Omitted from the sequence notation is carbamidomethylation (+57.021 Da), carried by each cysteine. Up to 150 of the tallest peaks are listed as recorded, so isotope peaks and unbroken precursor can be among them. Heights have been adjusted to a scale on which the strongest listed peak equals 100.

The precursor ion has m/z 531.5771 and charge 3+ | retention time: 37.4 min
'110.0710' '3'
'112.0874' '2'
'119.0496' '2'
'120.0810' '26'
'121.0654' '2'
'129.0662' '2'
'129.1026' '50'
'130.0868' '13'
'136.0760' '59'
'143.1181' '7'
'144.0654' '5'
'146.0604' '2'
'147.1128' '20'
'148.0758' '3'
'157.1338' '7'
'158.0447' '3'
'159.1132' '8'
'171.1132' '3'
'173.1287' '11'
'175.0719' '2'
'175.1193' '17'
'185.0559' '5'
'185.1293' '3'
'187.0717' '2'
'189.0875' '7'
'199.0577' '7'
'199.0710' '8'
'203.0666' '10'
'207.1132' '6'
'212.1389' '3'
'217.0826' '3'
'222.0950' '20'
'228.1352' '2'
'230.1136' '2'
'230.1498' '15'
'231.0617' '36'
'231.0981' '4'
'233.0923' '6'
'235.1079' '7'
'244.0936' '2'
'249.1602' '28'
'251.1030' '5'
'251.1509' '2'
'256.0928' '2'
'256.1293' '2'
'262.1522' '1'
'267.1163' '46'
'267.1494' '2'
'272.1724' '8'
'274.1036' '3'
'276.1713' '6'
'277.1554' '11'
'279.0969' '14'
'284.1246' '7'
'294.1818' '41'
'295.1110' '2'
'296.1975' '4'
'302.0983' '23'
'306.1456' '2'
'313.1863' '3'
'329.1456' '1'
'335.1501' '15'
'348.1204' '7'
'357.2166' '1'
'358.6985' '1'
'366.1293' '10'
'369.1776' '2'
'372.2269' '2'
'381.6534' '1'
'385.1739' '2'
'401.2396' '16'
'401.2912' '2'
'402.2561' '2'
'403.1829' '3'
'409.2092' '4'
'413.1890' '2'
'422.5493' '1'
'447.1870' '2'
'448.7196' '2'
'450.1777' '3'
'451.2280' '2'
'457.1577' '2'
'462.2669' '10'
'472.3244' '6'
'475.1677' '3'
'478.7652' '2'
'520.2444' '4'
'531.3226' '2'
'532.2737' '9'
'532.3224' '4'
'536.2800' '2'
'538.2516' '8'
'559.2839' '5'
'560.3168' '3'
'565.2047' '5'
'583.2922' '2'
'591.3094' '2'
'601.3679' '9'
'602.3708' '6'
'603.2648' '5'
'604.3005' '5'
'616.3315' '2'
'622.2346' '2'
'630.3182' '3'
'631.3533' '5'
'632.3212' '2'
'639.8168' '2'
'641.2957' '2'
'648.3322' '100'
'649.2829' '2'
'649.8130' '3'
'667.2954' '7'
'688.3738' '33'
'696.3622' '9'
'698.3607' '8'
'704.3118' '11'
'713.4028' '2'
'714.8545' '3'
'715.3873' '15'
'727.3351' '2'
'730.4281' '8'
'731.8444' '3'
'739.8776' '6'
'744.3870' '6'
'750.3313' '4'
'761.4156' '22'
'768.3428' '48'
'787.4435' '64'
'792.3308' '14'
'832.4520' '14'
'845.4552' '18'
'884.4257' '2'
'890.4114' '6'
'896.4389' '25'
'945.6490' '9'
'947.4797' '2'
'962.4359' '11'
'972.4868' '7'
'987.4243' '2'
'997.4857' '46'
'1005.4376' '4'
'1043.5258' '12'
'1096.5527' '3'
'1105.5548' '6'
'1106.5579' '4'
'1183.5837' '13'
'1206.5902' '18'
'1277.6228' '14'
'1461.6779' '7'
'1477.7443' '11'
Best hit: MYDSVTKTEEDFK (confidence 99%)
Mods: none
Chemical formula: C69H105N15O26S
Monoisotopic mass: 1591.7076 Da
Error: +1.2 ppm
Residues the ladder does not order: none
Ion assignments: 120.0810 imm(F), 129.1026 y1-H2O, 130.0868 y1-NH3, 136.0760 imm(Y), 147.1128 y1, 267.1163 a2, 276.1713 y2-H2O, 277.1554 y2-NH3, 294.1818 y2, 295.1110 b2, 348.1204 internal YDS-H2O, 366.1293 internal YDS, 403.1829 internal DSVT, 409.2092 y3, 448.7196 y7^2+, 475.1677 internal TEED, 520.2444 y4-H2O, 538.2516 y4, 583.2922 y10-H2O^2+, 641.2957 y11-NH3^2+, 649.2829 y5-H2O, 649.8130 y11^2+, 667.2954 y5, 750.3313 y6-H2O, 768.3428 y6, 896.4389 y7, 997.4857 y8, 1096.5527 y9, 1183.5837 y10, 1461.6779 y12
Another precursor seems to contribute: YIVGAGINTR, 2+, precursor 532.30. Ions: 175.1193 y1, 560.3168 y5, 631.3533 y6, 688.3738 y7, 787.4435 y8

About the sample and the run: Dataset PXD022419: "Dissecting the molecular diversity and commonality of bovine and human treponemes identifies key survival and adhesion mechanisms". Recorded for this sample: organism: Treponema phagedenis; material: cell pellet. For digestion, trypsin was used. Note that the instrument was Q Exactive.